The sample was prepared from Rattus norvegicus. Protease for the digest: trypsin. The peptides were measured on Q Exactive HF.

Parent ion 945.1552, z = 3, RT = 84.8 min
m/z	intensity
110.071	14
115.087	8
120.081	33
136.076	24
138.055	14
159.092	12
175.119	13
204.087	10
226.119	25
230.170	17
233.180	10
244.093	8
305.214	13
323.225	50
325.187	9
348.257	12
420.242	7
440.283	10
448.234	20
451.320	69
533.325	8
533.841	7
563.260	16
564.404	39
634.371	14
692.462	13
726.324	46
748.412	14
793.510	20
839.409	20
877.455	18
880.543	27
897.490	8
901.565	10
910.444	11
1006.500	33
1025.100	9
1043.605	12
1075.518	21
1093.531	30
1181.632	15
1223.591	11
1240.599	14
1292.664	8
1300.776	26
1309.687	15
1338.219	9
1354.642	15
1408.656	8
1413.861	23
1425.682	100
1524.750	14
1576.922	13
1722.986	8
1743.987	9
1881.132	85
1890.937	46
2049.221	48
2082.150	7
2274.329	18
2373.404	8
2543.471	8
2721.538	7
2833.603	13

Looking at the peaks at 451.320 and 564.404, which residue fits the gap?
The gap comes to 113.084. The residue that fits is leucine or isoleucine (L/I), residue mass 113.084.

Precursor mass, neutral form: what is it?
In daltons, 2832.444, from (m/z − 1.00728) × 3.

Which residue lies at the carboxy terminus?
It is lysine (K).

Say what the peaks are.
y1 451.320
y2 564.404
y3 692.462
y4 793.510
y5 880.543
b1 420.242
b2 533.325
b3 634.371
b4 748.412
b5 877.455
b6 1006.500
b7 1093.531
b8 1240.599
b9 1354.642
b10 1425.682
b11 1524.750
b7-H2O 1075.518
b10-NH3 1408.656
internal NE 244.093
F immonium 120.081
W immonium 159.092
whole tag 305.214

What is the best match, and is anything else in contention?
{"(+304.21)-DITNEESFNAVQDWSTQIK(+304.21)": "very strong, 99%"}

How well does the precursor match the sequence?
Theoretical m/z = 945.1548, thus error = +0.4 ppm.

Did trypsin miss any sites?
Zero.